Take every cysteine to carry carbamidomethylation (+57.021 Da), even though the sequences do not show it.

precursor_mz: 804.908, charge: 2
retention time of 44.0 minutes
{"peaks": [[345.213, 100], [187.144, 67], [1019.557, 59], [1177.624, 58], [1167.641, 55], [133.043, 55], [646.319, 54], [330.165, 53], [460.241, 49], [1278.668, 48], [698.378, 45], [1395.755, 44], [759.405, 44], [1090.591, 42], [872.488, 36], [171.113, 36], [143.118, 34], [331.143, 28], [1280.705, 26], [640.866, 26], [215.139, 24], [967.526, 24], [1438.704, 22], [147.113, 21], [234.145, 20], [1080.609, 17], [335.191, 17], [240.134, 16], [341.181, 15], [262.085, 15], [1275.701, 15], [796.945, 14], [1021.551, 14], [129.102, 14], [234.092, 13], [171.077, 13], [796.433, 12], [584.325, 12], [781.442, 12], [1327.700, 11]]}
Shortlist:
#1 VACTSAFLLWDPTK (high)
Mods: only the fixed ones | Molecular formula: C74H113N17O21S | Explained intensity: 57% | Protein: Flavin reductase (NADPH) (BLVRB, P30043) | Location: 107-120 | Taxon: Homo sapiens | Measured neutral mass: 1607.801 Da | Residues whose order the peaks leave open: V1-A2, P12-T13
Marked peaks: 147.113 y1, 345.213 y3, 460.241 y4, 646.319 y5, 759.405 y6, 872.488 y7, 1019.557 y8, 1090.591 y9, 1177.624 y10, 1278.668 y11, 1438.704 y12, 171.113 b2, 331.143 b3, 129.102 y1-H2O, 143.118 a2, 234.092 internal CT-CO, 262.085 internal CT, 133.043 imm. C(cam)

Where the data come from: The biological material was derived from Homo sapiens. Experimental condition: run type: fraction series; strain: Hep3B; material: cells; health: hepatocellular carcinoma; method: Q Exactive, data-dependent LC-MS/MS; fraction: fraction 17. Dissociation method: HCD.